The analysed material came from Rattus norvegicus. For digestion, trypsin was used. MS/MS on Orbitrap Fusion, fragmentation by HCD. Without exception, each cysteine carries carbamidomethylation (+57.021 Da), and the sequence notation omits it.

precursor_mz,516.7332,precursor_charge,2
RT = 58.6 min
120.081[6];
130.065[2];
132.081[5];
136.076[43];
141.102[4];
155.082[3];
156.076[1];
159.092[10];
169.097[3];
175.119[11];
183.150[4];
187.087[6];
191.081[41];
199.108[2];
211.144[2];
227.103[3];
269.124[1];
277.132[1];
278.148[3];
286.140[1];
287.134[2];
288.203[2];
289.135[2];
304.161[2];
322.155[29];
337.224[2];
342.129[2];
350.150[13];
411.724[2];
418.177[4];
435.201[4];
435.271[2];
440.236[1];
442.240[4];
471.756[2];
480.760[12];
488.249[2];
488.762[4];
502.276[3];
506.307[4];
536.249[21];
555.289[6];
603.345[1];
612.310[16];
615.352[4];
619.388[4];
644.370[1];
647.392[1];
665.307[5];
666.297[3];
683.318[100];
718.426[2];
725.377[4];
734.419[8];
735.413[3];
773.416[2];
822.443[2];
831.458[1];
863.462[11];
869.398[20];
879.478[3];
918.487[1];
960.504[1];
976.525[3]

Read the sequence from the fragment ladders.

The neutral mass calculated from the precursor m/z 516.7332 and charge 2+ is 1031.452 Da.

y ions in order from the C-terminus, measured from water plus a proton (19.018):
y1 175.119: +156.101 = R
y2 304.161: +129.042 = E
y3 435.201: +131.040 = M
y4 536.249: +101.048 = T
y5 683.318: +147.069 = F
y6 869.398: +186.080 = W
From the end of the y ladder to the whole peptide (MH+): 163.06 = Y

The sequence assigned to this spectrum is YWFTMER, and its computed mass is 1031.453 Da.

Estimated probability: 99%
Peak annotations: 120.081 [imm F], 136.076 [imm Y], 159.092 [imm W], 175.119 [y1], 287.134 [y2-NH3], 304.161 [y2], 322.155 [a2], 350.150 [b2], 418.177 [y3-NH3], 435.201 [y3], 536.249 [y4], 665.307 [y5-H2O], 666.297 [y5-NH3], 683.318 [y5], 869.398 [y6]
Probable second peptide in the scan: APEDLAFLR (2+), giving 169.097 [b2], 288.203 [y2], 435.271 [y3], 506.307 [y4], 619.388 [y5], 734.419 [y6], 863.462 [y7]